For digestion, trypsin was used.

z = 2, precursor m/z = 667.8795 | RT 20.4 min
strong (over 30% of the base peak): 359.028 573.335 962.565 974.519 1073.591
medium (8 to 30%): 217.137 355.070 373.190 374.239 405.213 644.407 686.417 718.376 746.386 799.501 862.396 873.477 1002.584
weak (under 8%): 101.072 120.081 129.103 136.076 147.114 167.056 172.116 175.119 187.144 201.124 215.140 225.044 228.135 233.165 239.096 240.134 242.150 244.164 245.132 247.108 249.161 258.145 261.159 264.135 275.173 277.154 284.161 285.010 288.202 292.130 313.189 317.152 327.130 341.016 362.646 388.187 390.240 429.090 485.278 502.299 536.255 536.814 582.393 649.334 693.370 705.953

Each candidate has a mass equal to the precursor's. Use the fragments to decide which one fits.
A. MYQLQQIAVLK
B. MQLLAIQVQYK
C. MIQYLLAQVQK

C
Per candidate, the matched b and y ions number 3 for A, 3 for B and 12 for C.

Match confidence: 99%
Fragment ions: 101.072 -> imm Q; 129.103 -> y1-H2O; 136.076 -> imm Y; 147.114 -> y1; 217.137 -> a2; 228.135 -> int QV; 242.150 -> int IQ; 245.132 -> b2; 249.161 -> int YL-CO; 258.145 -> y2-NH3; 264.135 -> int QY-CO; 275.173 -> y2; 277.154 -> int YL; 292.130 -> int QY; 313.189 -> int LAQ; 373.190 -> b3; 374.239 -> y3; 390.240 -> int YLL; 405.213 -> int IQY; 485.278 -> y4-NH3; 502.299 -> y4; 536.255 -> b4; 573.335 -> y5; 649.334 -> b5; 686.417 -> y6; 799.501 -> y7; 962.565 -> y8; 1073.591 -> y9-NH3